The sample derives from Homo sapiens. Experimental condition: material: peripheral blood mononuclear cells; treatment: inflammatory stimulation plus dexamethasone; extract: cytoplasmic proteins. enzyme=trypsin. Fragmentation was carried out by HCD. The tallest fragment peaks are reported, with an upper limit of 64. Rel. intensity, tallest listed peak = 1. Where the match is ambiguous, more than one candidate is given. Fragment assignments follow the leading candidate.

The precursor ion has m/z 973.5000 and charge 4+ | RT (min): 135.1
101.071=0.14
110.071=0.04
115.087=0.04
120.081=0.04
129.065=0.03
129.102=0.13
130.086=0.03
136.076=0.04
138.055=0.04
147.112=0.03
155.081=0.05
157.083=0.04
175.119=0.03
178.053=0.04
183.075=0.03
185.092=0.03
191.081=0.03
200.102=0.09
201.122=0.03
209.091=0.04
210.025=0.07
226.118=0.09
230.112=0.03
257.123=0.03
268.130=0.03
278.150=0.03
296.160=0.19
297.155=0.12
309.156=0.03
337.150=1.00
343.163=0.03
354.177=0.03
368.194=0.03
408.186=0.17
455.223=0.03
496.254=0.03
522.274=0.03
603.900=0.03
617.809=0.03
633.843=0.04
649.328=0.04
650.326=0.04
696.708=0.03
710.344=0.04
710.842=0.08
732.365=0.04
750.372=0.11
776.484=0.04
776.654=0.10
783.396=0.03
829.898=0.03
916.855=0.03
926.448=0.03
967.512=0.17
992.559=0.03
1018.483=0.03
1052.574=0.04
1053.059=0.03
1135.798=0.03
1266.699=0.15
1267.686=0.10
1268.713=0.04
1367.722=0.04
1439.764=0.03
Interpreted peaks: b3-17 = 337.15, internal PPT = 296.16, y17^2+ = 967.51, b4-17 = 408.19, y10 = 1266.70, a1 = 101.07, y1-18 = 129.10, internal PQA = 297.16, b2 = 226.12, internal QA = 200.10, F immonium = 120.08, b2-17 = 209.09, y11 = 1367.72, H immonium = 110.07, internal PPTPQQ = 649.33, y10^2+ = 633.84, y19^2+ = 1052.57, y1 = 147.11, internal PAQAQ = 496.25, internal TPQQ = 455.22, internal PAQA = 368.19, internal QQ = 257.12, b3 = 354.18, internal QT = 230.11, b5 = 522.27, internal PPT-18 = 278.15, y1-17 = 130.09, internal PS = 185.09
ID: QPQAPPTPQQTPSTQAQ[+0.9840]GLPAQAQATPQHQQQLFLK (prob. 15%); else QPQAPPTPQQ[+0.9840]TPSTQAQGLPAQAQATPQHQQQLFLK (prob. 10%); else QPQAPPTPQ[+0.9840]QTPSTQAQGLPAQAQATPQHQQQLFLK (prob. 10%); else QPQAPPTPQQTPSTQ[+0.9840]AQGLPAQAQATPQHQQQLFLK (prob. 10%); else something else (prob. 55%)